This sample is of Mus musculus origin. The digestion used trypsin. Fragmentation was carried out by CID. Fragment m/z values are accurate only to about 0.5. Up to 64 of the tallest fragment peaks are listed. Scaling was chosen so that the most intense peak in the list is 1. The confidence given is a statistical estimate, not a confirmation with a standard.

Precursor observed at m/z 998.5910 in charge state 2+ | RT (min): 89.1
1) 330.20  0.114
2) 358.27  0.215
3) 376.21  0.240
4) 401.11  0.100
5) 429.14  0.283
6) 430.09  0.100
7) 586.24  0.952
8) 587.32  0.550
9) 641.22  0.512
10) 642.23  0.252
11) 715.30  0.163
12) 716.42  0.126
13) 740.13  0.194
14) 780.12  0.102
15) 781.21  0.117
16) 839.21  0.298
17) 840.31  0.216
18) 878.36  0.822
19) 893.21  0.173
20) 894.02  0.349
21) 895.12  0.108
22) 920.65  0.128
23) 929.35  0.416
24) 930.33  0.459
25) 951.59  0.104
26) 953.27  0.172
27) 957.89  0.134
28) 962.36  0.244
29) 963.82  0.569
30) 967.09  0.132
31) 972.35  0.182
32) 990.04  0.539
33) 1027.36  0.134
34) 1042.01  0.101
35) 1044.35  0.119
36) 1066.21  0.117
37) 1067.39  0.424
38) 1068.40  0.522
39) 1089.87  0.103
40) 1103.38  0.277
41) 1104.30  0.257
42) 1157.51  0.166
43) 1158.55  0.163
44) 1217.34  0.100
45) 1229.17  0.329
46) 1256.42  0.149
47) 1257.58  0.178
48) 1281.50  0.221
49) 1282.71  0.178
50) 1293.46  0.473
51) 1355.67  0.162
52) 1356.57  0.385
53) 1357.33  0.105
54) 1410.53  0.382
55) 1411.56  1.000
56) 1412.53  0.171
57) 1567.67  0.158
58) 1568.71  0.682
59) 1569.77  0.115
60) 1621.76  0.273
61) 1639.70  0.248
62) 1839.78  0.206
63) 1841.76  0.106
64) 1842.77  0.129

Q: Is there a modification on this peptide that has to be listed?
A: Yes, record a TMT 6/10/11-plex tag on the N-terminus and a TMT 6/10/11-plex tag on K14.

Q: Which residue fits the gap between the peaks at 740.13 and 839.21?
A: The gap equals 99.08 and corresponds to valine (V), which has a residue mass of 99.07.

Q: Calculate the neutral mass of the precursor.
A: 1995.167 Da. Working: subtract the proton mass 1.00728 from the m/z, then multiply by 2.

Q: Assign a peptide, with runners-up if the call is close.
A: [TMT6plex]-QAPDVVLDTLEPLK[TMT6plex]
Confidence: very strong
Close rivals: none

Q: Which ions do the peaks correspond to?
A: a1 330.20 | b1 or y1-H2O 358.27 | y1 376.21 | a2 401.11 | b2 429.14 | b2 isotope 430.09 | y3 586.24 | b4 641.22 | b4 isotope 642.23 | y4 715.30 | b5 740.13 | b6 839.21 | y6 929.35 | y7-NH3 1027.36 | y7 1044.35 | b8 1067.39 | y8 1157.51 | y9 1256.42 | b10 1281.50 | y10 1355.67 | b11 1410.53 | y12 1567.67 | y13-NH3 1621.76